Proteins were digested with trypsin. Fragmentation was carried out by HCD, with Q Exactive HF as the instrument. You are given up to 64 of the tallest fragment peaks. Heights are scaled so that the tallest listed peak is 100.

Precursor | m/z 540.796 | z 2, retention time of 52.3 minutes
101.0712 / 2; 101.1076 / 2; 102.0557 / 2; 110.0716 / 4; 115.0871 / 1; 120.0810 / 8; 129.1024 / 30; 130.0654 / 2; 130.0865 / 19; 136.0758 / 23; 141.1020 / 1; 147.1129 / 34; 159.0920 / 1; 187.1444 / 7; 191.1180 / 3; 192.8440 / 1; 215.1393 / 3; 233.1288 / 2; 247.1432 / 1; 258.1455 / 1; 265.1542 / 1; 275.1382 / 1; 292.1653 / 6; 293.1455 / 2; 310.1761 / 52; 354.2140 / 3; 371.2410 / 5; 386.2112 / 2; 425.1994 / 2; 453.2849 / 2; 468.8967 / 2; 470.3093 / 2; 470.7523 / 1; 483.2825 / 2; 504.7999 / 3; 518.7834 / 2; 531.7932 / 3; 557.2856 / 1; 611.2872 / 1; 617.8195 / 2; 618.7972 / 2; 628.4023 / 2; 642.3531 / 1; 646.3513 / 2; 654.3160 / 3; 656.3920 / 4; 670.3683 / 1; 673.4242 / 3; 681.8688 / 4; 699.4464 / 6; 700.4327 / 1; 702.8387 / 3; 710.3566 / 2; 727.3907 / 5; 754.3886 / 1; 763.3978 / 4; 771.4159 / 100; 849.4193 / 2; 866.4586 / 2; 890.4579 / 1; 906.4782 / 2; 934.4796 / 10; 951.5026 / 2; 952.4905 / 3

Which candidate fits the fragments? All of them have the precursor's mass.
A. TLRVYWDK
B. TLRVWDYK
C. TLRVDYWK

B. The counts of b and y ions that match are 8 for A, 13 for B and 8 for C.

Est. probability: 99%
Explained peaks: 147.1129 is y1+; 310.1761 is y2+; 425.1994 is y3+; 611.2872 is y4+; 710.3566 is y5+; 866.4586 is y6+; 215.1393 is b2+; 371.2410 is b3+; 470.3093 is b4+; 656.3920 is b5+; 771.4159 is b6+; 386.2112 is b6++; 934.4796 is b7+; 129.1024 is y1-H2O+; 130.0865 is y1-NH3+; 292.1653 is y2-H2O+; 849.4193 is y6-NH3+; 354.2140 is b3-NH3+; 453.2849 is b4-NH3+; 754.3886 is b6-NH3+; 187.1444 is a2+; 531.7932 is precursor-H2O++; 557.2856 is int RVWD; 101.1076 is immonium K; 136.0758 is immonium Y; 159.0920 is immonium W